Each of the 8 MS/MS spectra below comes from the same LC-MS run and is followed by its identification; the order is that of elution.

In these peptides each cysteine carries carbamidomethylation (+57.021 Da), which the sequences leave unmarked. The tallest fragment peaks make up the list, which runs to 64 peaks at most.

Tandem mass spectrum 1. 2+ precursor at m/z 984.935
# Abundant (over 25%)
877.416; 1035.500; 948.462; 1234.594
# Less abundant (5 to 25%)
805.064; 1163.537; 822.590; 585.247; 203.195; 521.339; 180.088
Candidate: SSQGSSSNAQSAPSETASASK
Posterior probability: 90%
Modifications: none
Matched intensity: 69%
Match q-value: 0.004
Explained peaks:
  877.416 y9
  948.462 y10 +A
  1035.500 y11 +S
  1163.537 y12 +Q
  1234.594 y13 +A

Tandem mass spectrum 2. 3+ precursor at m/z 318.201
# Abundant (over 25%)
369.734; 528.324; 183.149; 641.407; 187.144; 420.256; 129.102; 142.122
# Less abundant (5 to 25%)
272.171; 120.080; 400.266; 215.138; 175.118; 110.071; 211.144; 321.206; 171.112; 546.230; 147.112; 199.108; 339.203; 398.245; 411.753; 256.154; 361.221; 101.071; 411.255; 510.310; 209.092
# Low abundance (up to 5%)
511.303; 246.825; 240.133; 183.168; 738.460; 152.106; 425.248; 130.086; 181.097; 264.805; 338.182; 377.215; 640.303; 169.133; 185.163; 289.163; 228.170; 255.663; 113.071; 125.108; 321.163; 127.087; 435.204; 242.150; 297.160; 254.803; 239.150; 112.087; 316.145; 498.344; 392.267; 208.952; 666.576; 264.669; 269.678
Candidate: ITPIQKPR
Posterior probability: 99%
Modifications: none
Matched intensity: 71%
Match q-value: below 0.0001
Taxon: Cricetulus griseus
Explained peaks:
  175.118 y1 +R
  272.171 y2 +P
  400.266 y3 +K
  528.324 y4 +Q
  264.669 y4++
  641.407 y5 +I
  321.206 y5++
  738.460 y6 +P
  369.734 y6++
  246.825 y6+++
  420.256 y7++ +T
  215.138 b2 +IT
  510.310 y4-H2O
  511.303 y4-NH3
  256.154 y4-NH3++
  361.221 y6-NH3++
  411.255 y7-H2O++
  187.144 a2
  171.112 internal TP-CO
  181.097 internal TP-H2O
  183.149 internal PI-CO
  199.108 internal TP
  211.144 internal PI
  242.150 internal IQ
  339.203 internal PIQ
  101.071 immonium Q
  112.087 immonium R-NH3

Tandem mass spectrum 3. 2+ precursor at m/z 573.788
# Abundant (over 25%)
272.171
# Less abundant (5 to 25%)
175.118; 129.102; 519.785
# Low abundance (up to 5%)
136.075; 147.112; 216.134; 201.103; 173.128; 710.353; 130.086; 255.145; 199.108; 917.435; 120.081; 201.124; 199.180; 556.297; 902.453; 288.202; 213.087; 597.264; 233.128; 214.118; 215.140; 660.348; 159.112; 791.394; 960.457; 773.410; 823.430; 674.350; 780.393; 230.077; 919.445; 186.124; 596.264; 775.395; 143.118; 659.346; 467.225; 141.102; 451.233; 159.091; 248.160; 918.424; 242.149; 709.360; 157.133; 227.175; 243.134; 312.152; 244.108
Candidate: KSNESLSEPR
Posterior probability: 90%
Modifications: none
Matched intensity: 61%
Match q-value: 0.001
Explained peaks:
  175.118 y1 +R
  272.171 y2 +P
  216.134 b2 +KS
  659.346 b6
  255.145 y2-NH3
  199.108 b2-NH3
  173.128 internal SL-CO
  201.124 internal SL

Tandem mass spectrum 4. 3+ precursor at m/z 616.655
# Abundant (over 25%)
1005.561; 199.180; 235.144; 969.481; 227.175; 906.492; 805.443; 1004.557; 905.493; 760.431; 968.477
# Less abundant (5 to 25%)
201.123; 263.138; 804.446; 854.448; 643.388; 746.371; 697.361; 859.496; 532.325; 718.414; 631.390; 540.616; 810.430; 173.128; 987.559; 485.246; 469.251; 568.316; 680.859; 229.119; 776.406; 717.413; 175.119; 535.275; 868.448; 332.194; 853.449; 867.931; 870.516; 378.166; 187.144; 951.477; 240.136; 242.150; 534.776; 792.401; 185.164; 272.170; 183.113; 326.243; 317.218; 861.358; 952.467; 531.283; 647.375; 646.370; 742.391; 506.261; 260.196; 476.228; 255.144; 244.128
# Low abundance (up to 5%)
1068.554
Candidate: LDKMDEEKVEVFLPR
Posterior probability: 99%
Modifications: none
Matched intensity: 16%
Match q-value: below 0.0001
Explained peaks:
  175.119 y1 +R
  272.170 y2 +P
  532.325 y4 +FL
  631.390 y5 +V
  760.431 y6 +E
  859.496 y7 +V
  680.859 y11++
  746.371 y12++ +M
  810.430 y13++ +K
  540.616 y13+++
  867.931 y14++ +D
  229.119 b2 +LD
  861.358 b7
  255.144 y2-NH3
  201.123 a2
Likely also present: LIVTSATLDAVK (2+), giving b2 227.175, y3 317.218, b3 326.243, y6 646.370, y7 717.413, y8 804.446, y9 905.493, y10 1004.557

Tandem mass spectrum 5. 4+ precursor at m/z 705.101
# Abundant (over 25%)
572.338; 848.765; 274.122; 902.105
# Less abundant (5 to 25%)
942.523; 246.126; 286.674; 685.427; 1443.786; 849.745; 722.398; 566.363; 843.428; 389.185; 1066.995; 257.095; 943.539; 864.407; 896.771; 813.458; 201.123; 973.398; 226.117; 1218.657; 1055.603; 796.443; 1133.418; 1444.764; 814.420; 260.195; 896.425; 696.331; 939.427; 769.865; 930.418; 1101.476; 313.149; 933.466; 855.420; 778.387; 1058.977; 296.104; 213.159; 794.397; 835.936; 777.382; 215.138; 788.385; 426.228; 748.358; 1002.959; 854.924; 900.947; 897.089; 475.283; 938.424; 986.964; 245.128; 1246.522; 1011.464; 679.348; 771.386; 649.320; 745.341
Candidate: LCYNSDHENLKPQYLEQLPSQLK
Posterior probability: 99%
Modifications: only the fixed ones
Matched intensity: 54%
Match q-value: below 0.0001
Explained peaks:
  260.195 y2 +LK
  475.283 y4 +SQ
  572.338 y5 +P
  286.674 y5++
  685.427 y6 +L
  942.523 y8 +EQ
  1055.603 y9 +L
  1218.657 y10 +Y
  1443.786 y12 +PQ
  722.398 y12++
  794.397 y20+++
  848.765 y21+++ +Y
  902.105 y22+++ +C
  274.122 b2 +LC
  1133.418 b9
  1246.522 b10 +L
  938.424 b15++
  1002.959 b16++ +E
  1066.995 b17++ +Q
  796.443 y7-NH3
  246.126 a2
  226.117 internal PQ
  313.149 internal PSQ

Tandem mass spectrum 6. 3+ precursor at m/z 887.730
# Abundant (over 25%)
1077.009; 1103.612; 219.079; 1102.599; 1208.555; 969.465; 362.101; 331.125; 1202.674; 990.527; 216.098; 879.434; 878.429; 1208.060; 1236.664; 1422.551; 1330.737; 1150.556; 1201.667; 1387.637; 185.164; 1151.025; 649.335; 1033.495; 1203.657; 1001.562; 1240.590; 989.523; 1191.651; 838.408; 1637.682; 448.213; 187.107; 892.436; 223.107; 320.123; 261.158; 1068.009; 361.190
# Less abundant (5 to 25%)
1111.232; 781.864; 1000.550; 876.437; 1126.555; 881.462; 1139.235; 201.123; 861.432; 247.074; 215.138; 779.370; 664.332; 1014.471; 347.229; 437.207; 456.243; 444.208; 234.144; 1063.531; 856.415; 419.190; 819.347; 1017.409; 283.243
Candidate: DMDFSQYVIRGDDEEWNDVLSK
Posterior probability: 90%
Modifications: none
Matched intensity: 33%
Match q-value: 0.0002
Taxon: Cricetulus griseus
Explained peaks:
  234.144 y2 +SK
  347.229 y3 +L
  861.432 y7
  781.864 y13++
  838.408 y14++ +I
  969.465 y16++ +YV
  1033.495 y17++ +Q
  1077.009 y18++ +S
  1150.556 y19++ +F
  1208.060 y20++ +D
  247.074 b2 +DM
  362.101 b3 +D
  215.138 y4-NH3++
  879.434 y15-NH3++
  1068.009 y18-H2O++
  219.079 a2
  1208.555 y20++ 13C

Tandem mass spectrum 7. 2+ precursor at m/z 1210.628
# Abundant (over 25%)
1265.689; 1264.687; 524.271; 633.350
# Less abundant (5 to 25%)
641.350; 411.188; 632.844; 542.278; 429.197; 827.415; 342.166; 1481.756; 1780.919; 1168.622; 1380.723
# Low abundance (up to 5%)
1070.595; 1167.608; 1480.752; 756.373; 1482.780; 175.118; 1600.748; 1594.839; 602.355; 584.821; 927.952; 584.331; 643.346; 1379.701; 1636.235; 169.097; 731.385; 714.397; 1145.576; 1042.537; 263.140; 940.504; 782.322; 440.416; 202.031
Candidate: (ac)-ADLSLVDALTDPPPEIEGEIKR
Posterior probability: 99%
Modifications: acetylation on the N-terminus
Matched intensity: 82%
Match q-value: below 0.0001
Explained peaks:
  175.118 y1 +R
  602.355 y5
  1070.595 y9
  1264.687 y11 +PP
  632.844 y11++
  1379.701 y12 +D
  1480.752 y13 +T
  342.166 b3 +(ac)-ADL
  429.197 b4 +S
  542.278 b5 +L
  641.350 b6 +V
  756.373 b7 +D
  827.415 b8 +A
  940.504 b9 +L
  1145.576 y21-NH3++
  411.188 b4-H2O
  524.271 b5-H2O
  633.350 y11++ 13C
  1265.689 y11 13C

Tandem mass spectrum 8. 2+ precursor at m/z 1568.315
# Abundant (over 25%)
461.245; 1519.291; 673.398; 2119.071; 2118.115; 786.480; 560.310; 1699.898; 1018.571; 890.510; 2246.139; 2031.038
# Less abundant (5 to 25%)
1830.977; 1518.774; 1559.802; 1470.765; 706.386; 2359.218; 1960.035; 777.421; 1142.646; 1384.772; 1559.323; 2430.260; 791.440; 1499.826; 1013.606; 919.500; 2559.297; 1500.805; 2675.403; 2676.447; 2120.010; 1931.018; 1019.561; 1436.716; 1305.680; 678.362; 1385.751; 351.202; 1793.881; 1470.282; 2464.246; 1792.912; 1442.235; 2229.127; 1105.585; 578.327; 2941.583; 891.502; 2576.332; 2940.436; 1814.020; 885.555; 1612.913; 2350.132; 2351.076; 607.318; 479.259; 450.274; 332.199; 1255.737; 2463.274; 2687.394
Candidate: VPGPVQQALQSAEMSLDEIEQVILVGGATR
Posterior probability: 99%
Modifications: none
Matched intensity: 71%
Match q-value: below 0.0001
Explained peaks:
  461.245 y5
  560.310 y6 +V
  673.398 y7 +L
  786.480 y8 +I
  885.555 y9 +V
  1013.606 y10 +Q
  1142.646 y11 +E
  1255.737 y12 +I
  1384.772 y13 +E
  1499.826 y14 +D
  1612.913 y15 +L
  1699.898 y16 +S
  1830.977 y17 +M
  1960.035 y18 +E
  2031.038 y19 +A
  2118.115 y20 +S
  2246.139 y21 +Q
  2359.218 y22 +L
  2430.260 y23 +A
  1470.282 y28++
  1518.774 y29++ +P
  351.202 b4
  450.274 b5 +V
  578.327 b6 +Q
  706.386 b7 +Q
  777.421 b8 +A
  890.510 b9 +L
  1018.571 b10 +Q
  1105.585 b11 +S
  1305.680 b13 +AE
  1436.716 b14 +M
  2350.132 b22
  2463.274 b23 +I
  2576.332 b24 +L
  2675.403 b25 +V
  2229.127 y21-NH3
  2559.297 b24-NH3
  1559.323 parent-H2O++
  1559.802 parent-NH3++
  479.259 internal PGPVQ
  607.318 internal PGPVQQ

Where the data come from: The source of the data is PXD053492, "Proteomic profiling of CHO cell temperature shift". The sample derives from Cricetulus griseus. The study asks how lowering culture temperature changes the proteome of a monoclonal antibody-producing CHO-K1 cell line. Shake-flask cultures were grown at 37 °C, and after 48 h some flasks were shifted to 31 °C while the others stayed at 37 °C. Cells were sampled for label-free LC-MS/MS proteomics. Recorded for this sample: strain: CHO-K1 (monoclonal antibody producing); material: cells; medium: SFM-II; treatment: temperature shift to 31 °C. enzyme=trypsin. For these measurements the instrument was Orbitrap Eclipse and fragmentation was done by HCD.